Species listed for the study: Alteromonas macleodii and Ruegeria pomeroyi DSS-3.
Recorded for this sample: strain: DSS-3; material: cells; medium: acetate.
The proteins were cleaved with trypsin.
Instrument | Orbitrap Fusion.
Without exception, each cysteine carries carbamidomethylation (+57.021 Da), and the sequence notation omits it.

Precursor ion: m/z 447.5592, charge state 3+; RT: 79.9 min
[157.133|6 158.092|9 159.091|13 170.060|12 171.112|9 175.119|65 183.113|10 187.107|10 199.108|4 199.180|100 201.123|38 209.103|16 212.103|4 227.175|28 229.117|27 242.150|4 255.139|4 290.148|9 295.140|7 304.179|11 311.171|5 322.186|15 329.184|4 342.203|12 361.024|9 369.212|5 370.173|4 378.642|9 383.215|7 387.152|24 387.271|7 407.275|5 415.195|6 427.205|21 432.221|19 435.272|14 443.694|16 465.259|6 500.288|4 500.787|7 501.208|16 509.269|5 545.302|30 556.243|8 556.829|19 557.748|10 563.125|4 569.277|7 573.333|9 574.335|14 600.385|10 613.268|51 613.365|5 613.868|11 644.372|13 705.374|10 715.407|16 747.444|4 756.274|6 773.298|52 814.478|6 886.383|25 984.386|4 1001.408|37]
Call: LLIDLCGEHDR - near certain, 99%
Modifications: only the fixed ones
Chemical formula: C56H93N17O19S
Monoisotopic mass: 1339.6554 Da
Error: +0.2 ppm
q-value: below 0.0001
Protein's organism: Ruegeria pomeroyi
Observed mass: 1339.656 Da
Residues whose order the peaks leave open: none
Labelled peaks: y1 = 175.12 | y2 = 290.15 | y3 = 427.21 | y4 = 556.24 | y5 = 613.27 | y6 = 773.30 | y6(2+) = 387.15 | y7 = 886.38 | y7(2+) = 443.69 | y8 = 1001.41 | y8(2+) = 501.21 | y9(2+) = 557.75 | b2 = 227.18 | y1-NH3 = 158.09 | y6-NH3 = 756.27 | y6-NH3(2+) = 378.64 | y8-NH3 = 984.39 | a2 = 199.18 | int(ID-CO) = 201.12 | int(ID) = 229.12 | int(LID) = 342.20
Probably co-isolated: LTNPTVAVLQER (3+, m/z 447.59): b3 = 329.18 | y3 = 432.22 | y4 = 545.30 | y5 = 644.37 | y6 = 715.41 | y7 = 814.48